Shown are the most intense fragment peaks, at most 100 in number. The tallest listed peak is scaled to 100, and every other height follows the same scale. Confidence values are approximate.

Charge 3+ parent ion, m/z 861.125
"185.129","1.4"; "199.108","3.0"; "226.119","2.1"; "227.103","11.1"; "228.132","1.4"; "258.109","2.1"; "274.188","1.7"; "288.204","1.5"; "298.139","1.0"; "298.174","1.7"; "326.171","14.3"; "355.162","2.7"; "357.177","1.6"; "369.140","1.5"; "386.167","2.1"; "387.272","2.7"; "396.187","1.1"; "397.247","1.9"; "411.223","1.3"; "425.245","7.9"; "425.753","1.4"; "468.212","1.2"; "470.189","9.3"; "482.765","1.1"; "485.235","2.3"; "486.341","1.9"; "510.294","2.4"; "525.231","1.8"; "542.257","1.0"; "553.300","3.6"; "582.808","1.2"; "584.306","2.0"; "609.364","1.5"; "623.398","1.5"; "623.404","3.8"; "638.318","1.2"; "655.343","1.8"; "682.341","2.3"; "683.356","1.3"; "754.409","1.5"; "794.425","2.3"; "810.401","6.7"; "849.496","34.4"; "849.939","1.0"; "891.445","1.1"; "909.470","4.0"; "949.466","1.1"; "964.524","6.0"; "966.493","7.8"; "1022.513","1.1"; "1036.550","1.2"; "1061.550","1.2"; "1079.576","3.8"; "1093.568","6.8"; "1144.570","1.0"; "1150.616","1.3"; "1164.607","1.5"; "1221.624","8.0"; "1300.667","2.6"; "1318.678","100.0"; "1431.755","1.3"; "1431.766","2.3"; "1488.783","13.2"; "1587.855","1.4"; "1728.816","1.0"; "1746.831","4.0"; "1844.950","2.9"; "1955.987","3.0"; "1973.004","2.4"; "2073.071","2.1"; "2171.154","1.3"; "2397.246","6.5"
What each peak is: 288.204 y2; 387.272 y3; 486.341 y4; 623.398 y5; 849.496 y7; 425.245 y7^2; 964.524 y8; 482.765 y8^2; 1164.607 y10; 582.808 y10^2; 1221.624 y11; 1318.678 y12; 1431.755 y13; 1587.855 y15; 794.425 y15^2; 1844.950 y17; 1973.004 y18; 1036.550 y19^2; 2171.154 y20; 2397.246 y22; 185.129 b2; 411.223 b4; 510.294 b5; 609.364 b6; 1150.616 b11; 1300.667 y12-18; 849.939 y16-17^2; 1955.987 y18-17; 199.108 int(PE-28); 226.119 int(PGA); 227.103 int(PE); 258.109 int(QE); 298.139 int(APE); 326.171 int(PEV); 355.162 int(PGAE); 357.177 int(VQE); 386.167 int(QEQ); 470.189 int(PGAED); 485.235 int(VQEQ); 553.300 int(PEVVQ); 682.341 int(PEVVQE)
Candidate: LAPEVVQEQVGLPGAEDPEHVVLR [0.99]
Modifications: none
Theoretical neutral mass: 2580.3548 Da
Cleavages seen: 16 of 23
From protein: Ribosomal RNA small subunit methyltransferase C (rsmC, A0ABY3Z1P8)
Location: 422-445
Precursor neutral mass: 2580.353 Da
Residues whose order the peaks leave open: L1-A2, P3-E4, E8-Q9, V10-G11, A15-E16, P18-E19, L23-R24

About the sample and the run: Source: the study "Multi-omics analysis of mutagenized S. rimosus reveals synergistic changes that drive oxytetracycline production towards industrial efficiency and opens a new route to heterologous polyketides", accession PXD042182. In terms of species, the sample is from Streptomyces rimosus subsp. rimosus. The protein sample was treated with trypsin for digestion. The measurements were made on Q Exactive HF. Charge deconvolution was applied to those fragments whose charge was readable.